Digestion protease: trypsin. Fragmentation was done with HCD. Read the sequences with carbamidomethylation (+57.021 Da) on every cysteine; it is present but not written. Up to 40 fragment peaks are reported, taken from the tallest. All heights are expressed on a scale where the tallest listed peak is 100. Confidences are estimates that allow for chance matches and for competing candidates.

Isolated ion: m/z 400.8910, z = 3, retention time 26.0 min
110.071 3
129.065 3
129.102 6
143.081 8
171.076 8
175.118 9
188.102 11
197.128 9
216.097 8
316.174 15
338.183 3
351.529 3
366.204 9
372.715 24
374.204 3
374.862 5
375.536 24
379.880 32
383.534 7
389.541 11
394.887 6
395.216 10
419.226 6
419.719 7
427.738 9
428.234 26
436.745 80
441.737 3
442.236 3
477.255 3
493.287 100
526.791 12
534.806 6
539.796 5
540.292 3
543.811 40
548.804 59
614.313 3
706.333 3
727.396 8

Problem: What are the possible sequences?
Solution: NTLQLHRYR
Confidence in the match: confident, 99%

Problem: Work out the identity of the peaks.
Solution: [(493.287, "y7 2+"), (436.745, "y6 2+"), (543.811, "y8 2+"), (428.234, "y6-NH3 2+"), (372.715, "y5 2+"), (316.174, "y4 2+"), (188.102, "a2"), (395.216, "parent-NH3 3+"), (175.118, "y1"), (216.097, "b2"), (727.396, "y5-NH3"), (394.887, "parent-H2O 3+"), (534.806, "y8-H2O 2+"), (338.183, "y2"), (110.071, "imm H"), (614.313, "y4-NH3"), (477.255, "y3-NH3")]